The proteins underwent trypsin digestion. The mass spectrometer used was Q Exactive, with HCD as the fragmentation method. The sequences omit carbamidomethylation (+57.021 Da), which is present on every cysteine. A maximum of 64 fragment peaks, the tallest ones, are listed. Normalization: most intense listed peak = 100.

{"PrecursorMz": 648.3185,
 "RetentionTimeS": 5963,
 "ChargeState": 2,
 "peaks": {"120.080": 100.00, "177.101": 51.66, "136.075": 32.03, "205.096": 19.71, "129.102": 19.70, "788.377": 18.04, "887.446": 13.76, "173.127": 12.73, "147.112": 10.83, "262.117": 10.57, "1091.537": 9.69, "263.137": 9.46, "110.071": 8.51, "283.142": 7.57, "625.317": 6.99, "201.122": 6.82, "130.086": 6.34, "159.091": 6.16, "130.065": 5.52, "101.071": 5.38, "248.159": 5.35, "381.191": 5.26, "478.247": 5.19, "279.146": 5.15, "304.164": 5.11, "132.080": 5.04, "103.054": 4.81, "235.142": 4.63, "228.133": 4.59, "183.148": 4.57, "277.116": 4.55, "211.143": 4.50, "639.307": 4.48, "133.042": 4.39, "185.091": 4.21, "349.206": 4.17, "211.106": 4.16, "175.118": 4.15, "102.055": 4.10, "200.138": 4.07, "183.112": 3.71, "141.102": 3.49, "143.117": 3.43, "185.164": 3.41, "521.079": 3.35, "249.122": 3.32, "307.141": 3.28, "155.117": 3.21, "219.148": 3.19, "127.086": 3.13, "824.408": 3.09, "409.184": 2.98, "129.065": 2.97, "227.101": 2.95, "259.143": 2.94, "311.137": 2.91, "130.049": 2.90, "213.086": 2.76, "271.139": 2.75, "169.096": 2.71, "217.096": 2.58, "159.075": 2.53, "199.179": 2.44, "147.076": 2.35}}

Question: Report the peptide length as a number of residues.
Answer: Length: 11 residues.

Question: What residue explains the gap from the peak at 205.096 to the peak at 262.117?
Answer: The gap is 57.021, which matches glycine (G), residue mass 57.021.

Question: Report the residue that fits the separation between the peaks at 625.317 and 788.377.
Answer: gap=163.060; residue=tyrosine (Y); residue mass=163.063

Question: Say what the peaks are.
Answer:
- imm(E), 102.055
- imm(F), 120.080
- y1-H2O, 129.102
- y1-NH3, 130.086
- imm(Y), 136.075
- y1, 147.112
- a2, 177.101
- b2, 205.096
- int VY-CO, 235.142
- y2, 248.159
- int FE-CO, 249.122
- b3, 262.117
- int VY, 263.137
- int FE, 277.116
- int YF-CO, 283.142
- int GFV, 304.164
- int YF, 311.137
- y3, 349.206
- a4, 381.191
- b4, 409.184
- y4, 478.247
- y5, 625.317
- prec-H2O^2, 639.307
- y6, 788.377
- y7, 887.446
- y9, 1091.537

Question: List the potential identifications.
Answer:
* GFGFVYFETTK - firm

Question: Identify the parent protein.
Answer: Bm2855, isoform a (Bm2855, A0A0J9XKN9), residues 201 to 211.

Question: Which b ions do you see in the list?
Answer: b2, b3 and b4.

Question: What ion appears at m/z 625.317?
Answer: m/z 625.317, ion y5, the last 5 residues (FETTK), charge 1+.